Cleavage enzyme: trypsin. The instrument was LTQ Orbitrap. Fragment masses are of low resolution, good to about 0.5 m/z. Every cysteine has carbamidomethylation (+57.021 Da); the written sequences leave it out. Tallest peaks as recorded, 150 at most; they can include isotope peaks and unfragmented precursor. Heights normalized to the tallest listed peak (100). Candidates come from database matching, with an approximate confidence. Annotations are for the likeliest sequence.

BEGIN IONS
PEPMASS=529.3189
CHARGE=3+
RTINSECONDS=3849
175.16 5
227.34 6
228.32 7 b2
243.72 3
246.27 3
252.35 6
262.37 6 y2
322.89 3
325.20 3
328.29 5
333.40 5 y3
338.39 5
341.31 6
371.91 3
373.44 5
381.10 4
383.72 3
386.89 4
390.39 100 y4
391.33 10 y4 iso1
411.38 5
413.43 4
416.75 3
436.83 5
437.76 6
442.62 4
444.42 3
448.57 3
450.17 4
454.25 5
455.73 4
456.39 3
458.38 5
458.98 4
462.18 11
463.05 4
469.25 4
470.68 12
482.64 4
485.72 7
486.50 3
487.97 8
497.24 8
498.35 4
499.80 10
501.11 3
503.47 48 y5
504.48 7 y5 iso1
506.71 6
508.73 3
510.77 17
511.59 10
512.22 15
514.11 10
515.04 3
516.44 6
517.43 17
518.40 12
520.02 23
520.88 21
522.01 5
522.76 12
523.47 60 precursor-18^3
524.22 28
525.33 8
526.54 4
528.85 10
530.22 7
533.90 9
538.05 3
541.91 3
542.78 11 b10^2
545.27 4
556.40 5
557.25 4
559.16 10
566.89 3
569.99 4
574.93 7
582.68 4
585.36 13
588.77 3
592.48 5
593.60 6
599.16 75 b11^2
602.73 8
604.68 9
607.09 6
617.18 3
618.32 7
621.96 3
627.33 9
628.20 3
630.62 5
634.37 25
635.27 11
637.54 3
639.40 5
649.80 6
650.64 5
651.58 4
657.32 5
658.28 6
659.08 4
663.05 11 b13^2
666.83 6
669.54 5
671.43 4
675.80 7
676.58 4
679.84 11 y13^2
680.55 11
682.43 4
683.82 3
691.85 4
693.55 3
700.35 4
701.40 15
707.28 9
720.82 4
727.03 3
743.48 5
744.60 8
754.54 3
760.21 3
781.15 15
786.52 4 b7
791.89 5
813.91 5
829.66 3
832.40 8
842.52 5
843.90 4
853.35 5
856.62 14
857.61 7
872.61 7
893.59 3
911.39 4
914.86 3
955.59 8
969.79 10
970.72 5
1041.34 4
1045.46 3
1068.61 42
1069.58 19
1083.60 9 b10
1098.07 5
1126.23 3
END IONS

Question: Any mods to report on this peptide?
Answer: No, none to report.

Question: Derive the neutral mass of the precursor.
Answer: Applying (m/z − 1.00728) × 3 yields 1584.935 Da.

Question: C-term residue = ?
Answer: Arginine (R)

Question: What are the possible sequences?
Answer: VKPGQLYALILGASR (99%)

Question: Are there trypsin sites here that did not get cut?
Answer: The peptide contains none.

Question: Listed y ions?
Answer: y2, y3, y4, y5 and y13.